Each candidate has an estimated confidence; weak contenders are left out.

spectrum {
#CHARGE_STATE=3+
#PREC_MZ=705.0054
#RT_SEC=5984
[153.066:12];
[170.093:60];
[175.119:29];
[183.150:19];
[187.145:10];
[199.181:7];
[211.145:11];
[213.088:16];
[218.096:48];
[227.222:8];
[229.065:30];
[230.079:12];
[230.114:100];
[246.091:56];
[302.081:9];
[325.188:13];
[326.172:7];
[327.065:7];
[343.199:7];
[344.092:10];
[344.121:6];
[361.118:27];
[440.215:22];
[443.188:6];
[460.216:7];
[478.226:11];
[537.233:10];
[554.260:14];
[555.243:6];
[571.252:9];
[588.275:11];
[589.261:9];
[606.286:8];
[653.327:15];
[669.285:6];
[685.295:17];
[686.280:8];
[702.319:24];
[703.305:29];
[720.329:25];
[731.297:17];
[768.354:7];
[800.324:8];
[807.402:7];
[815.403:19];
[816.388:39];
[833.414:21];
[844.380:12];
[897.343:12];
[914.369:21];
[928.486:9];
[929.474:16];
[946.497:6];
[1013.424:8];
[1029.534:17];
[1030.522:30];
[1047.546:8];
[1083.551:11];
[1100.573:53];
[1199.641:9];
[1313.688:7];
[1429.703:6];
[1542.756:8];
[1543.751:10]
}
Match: NMDPLNDNVAT(-18.01)LLNQSTDR
Confidence: 85%
Alternative assignments: none of these (15%)
Mods: dehydration on T11 | Formula: C86H141N27O33S | Theoretical neutral mass: 2111.9906 Da | Matched intensity: 69% | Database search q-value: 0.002 | Organism: Danio rerio | Order not fixed by the main ion series: N1-M2, P4-L5, S16-D18
Fragment ions: 175.119 -> y1, 183.150 -> internal PL-CO, 211.145 -> internal PL, 213.088 -> internal DP, 218.096 -> a2, 229.065 -> b2-NH3, 230.079 -> internal ND, 246.091 -> b2, 325.188 -> internal PLN, 326.172 -> internal DPL, 344.092 -> b3-NH3, 344.121 -> internal NDN, 361.118 -> b3, 440.215 -> internal DPLN, 443.188 -> internal NDNV, 460.216 -> y4-H2O, 478.226 -> y4, 554.260 -> internal PLNDN, 571.252 -> b5, 588.275 -> y5-H2O, 589.261 -> y5-NH3, 606.286 -> y5, 653.327 -> internal PLNDNV, 685.295 -> b6, 702.319 -> y6-H2O, 703.305 -> y6-NH3, 720.329 -> y6, 800.324 -> b7, 815.403 -> y7-H2O, 816.388 -> y7-NH3, 833.414 -> y7, 897.343 -> b8-NH3, 914.369 -> b8, 928.486 -> y8-H2O, 929.474 -> y8-NH3, 946.497 -> y8, 1029.534 -> y9, 1083.551 -> y10-NH3, 1100.573 -> y10, 1199.641 -> y11, 1313.688 -> y12, 1542.756 -> y14, 1543.751 -> y14+i

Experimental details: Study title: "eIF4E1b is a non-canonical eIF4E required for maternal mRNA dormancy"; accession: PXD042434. Source species: Danio rerio. The protease here was trypsin. Spectra were acquired by HCD fragmentation.